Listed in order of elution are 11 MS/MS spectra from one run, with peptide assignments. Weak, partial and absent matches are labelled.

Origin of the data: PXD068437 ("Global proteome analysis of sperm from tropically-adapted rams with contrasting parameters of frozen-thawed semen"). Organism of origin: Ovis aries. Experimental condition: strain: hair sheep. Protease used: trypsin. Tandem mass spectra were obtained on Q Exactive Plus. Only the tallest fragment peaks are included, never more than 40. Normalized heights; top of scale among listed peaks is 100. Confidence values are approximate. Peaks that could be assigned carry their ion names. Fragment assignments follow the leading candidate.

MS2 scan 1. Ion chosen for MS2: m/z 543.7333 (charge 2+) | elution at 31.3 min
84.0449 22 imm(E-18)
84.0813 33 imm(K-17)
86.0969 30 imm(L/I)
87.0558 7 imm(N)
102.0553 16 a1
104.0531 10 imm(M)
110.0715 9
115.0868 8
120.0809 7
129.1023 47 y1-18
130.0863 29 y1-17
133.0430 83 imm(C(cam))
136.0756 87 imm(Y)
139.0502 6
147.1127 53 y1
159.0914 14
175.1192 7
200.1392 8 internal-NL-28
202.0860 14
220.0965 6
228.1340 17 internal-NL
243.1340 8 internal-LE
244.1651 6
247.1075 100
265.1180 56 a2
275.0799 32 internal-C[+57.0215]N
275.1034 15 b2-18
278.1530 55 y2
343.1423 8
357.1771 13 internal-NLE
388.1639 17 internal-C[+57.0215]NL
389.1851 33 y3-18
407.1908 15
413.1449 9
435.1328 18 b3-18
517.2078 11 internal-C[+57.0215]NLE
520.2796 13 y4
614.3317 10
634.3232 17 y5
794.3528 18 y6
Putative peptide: EYC[+57.0215]NLEMK
Estimated confidence: confident
Other contenders: none
PTMs: carbamidomethylation on C3; Source protein: Inactive ribonuclease-like protein 9 (JEQ12_017984, A0A836D054); Order taken from the database: E1-Y2, L5-E6

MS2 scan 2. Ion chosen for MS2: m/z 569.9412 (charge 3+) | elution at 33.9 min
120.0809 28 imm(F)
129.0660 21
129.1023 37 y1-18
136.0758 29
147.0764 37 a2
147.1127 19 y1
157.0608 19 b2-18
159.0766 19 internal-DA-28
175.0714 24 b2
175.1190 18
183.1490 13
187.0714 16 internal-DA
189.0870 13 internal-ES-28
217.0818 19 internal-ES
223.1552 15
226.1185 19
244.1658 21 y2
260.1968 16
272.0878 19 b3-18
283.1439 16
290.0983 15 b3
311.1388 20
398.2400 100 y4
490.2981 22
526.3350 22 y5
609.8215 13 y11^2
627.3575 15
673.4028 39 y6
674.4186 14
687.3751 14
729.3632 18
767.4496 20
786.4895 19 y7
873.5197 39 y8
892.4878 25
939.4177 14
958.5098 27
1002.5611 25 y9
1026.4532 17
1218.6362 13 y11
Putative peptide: SSDAESEESLFKPGPK
Estimated confidence: confident
Other contenders: none
PTMs: none; Order taken from the database: A4-E5, S6-E7, P13-G14

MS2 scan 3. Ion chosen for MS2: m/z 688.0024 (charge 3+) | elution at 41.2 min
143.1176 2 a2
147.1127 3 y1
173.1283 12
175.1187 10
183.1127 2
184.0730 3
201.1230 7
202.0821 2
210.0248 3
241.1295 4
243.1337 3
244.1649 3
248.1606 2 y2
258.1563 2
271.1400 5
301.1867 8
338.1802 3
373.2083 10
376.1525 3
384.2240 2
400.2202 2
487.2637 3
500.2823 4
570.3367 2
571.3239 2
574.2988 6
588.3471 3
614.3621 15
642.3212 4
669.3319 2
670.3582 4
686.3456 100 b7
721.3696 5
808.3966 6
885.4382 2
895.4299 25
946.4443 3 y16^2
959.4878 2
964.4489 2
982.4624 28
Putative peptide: VADSELAC[+57.0215]EQAHQYLVTK
Estimated confidence: tentative
Other contenders: none

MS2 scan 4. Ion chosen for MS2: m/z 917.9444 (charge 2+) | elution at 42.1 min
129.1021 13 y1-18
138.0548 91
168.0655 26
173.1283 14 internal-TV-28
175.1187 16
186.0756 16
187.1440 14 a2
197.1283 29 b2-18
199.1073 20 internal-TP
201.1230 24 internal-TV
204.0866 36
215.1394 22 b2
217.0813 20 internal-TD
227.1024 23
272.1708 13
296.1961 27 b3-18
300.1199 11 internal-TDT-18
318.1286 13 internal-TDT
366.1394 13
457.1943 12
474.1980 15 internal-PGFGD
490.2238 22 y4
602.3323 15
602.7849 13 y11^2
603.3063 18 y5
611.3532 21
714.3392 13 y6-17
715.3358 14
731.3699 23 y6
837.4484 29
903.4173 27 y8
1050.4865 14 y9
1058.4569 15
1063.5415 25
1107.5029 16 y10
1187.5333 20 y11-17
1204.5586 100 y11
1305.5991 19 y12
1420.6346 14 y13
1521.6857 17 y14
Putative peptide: LTVTDTPGFGDQINNDK
Estimated confidence: confident
Other contenders: none
PTMs: none; Order taken from the database: L1-T2, G10-D11, N14-K17

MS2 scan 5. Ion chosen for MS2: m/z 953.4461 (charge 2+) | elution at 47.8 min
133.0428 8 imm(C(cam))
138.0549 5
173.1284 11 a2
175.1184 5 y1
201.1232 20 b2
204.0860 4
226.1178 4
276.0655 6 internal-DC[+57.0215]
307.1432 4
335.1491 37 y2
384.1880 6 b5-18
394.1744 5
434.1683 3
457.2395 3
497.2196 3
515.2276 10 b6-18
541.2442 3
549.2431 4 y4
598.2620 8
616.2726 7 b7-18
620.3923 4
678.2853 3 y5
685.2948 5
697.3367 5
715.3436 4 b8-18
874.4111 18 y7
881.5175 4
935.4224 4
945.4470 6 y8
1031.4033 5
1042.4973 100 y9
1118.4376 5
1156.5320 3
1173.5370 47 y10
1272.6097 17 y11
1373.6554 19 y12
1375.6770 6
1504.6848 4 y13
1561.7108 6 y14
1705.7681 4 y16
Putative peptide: TVGSGMTVMPAPVEVDC[+57.0215]R
Estimated confidence: confident
Other contenders: none
PTMs: carbamidomethylation on C17; Source protein: Uncharacterized protein (IQCN, A0AC11ESG5); Order taken from the database: T1-V2, G3-S4, P12-V13, V15-D16

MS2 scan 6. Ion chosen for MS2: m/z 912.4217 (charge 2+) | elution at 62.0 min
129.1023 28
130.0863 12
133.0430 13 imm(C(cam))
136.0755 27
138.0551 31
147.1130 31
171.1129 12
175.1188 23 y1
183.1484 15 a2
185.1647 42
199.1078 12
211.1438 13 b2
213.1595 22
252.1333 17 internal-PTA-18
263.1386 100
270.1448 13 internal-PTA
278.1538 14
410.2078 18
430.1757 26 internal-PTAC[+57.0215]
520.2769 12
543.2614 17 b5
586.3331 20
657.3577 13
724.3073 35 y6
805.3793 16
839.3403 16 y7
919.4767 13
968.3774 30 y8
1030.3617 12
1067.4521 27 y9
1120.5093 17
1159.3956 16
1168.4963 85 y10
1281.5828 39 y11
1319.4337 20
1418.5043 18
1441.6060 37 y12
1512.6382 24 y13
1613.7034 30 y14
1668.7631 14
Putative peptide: IPTAC[+57.0215]ITVEDAEMMSR
Estimated confidence: confident
Other contenders: none
PTMs: carbamidomethylation on C5; Order taken from the database: I1-P2, A11-S15

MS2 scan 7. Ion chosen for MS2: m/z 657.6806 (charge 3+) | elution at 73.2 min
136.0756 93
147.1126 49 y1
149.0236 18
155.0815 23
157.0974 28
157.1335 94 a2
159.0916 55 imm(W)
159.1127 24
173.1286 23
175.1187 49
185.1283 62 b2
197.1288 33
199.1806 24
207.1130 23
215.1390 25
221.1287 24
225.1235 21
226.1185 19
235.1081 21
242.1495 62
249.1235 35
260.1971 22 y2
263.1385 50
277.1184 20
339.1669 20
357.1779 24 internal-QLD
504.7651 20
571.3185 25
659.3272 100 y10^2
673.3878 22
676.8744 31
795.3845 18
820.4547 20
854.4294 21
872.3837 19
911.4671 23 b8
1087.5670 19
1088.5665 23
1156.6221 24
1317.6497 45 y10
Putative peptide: ALLQLDPC[+57.0215]EDKIEWIK
Estimated confidence: fairly confident
Other contenders: none
PTMs: carbamidomethylation on C8; Source protein: Rhophilin associated tail protein 1 like (ROPN1L, A0AC11CAZ5); Order taken from the database: A1-L2, L3-D6, P7-C8, E9-W14

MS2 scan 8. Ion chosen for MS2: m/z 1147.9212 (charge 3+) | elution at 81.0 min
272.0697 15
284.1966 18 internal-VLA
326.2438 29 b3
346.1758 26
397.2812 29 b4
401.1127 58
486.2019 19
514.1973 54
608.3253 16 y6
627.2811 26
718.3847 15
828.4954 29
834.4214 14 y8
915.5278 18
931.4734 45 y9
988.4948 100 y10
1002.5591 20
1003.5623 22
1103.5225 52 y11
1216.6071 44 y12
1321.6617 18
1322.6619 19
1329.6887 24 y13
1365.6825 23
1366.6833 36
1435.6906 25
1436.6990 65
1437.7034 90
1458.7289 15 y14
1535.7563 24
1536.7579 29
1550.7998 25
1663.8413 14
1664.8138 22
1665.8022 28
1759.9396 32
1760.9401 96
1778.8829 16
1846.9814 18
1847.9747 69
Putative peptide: IVLAVYDLHLNC[+57.0215]DKESLEIIDGPPESSSSLK
Estimated confidence: fairly confident
Other contenders: none
PTMs: carbamidomethylation on C12; Source protein: CUB domain-containing protein (JEQ12_011725, A0A836CSK9); Order taken from the database: I1-L3, V5-L17, P24-E25, S26-K31

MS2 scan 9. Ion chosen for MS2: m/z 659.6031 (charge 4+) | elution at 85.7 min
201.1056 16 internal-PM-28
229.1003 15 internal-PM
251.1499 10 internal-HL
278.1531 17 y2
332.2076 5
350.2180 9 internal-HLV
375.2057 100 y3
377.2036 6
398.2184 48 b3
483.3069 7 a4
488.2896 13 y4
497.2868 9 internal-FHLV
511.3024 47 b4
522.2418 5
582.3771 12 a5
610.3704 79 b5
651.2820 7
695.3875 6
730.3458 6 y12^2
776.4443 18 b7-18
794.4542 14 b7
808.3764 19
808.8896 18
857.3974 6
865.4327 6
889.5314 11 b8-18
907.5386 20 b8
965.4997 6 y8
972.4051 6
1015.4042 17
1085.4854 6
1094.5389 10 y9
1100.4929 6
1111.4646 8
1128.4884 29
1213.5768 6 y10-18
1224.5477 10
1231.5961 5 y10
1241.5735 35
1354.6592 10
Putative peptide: LFHLVPSIIGVNNHEC[+57.0215]GFLLPMK
Estimated confidence: confident
Other contenders: none
PTMs: carbamidomethylation on C16; Order taken from the database: L1-H3, P6-S7, I9-V11, C16-L19, M22-K23

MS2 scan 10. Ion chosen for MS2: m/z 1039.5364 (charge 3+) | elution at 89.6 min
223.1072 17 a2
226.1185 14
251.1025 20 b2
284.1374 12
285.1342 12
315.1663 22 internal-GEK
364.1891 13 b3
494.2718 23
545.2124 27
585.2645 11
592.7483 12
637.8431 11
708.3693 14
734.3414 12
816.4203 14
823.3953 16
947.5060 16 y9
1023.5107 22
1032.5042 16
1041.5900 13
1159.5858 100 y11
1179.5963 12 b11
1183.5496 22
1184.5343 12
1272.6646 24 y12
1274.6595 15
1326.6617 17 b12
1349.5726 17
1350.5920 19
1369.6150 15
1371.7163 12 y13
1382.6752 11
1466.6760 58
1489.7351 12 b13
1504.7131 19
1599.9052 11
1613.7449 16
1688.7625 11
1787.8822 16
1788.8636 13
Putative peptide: SYLFGEKPSGLFYQQVLPDGSLTEEALK
Estimated confidence: fairly confident
Other contenders: none
PTMs: none; Order taken from the database: S1-Y2, F4-L11, P18-D19, G20-K28

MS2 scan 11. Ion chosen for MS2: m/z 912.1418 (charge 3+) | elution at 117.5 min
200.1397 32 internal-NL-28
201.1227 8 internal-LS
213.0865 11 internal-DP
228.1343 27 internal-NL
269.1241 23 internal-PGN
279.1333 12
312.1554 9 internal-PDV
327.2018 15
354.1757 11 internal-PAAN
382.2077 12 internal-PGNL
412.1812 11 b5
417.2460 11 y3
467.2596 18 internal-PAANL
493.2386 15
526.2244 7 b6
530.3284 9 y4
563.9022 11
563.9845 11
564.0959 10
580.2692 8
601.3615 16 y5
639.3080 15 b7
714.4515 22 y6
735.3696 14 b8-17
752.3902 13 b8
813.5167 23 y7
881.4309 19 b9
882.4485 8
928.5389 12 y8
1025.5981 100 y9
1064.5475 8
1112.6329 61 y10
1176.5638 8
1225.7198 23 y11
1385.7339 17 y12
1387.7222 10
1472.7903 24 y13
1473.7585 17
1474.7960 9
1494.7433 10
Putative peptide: GDPAANLIEPGNLSC[+57.0215]LSPDVLALLER
Estimated confidence: confident
Other contenders: none
PTMs: carbamidomethylation on C15; Order taken from the database: G1-A5, P10-L13, L24-R26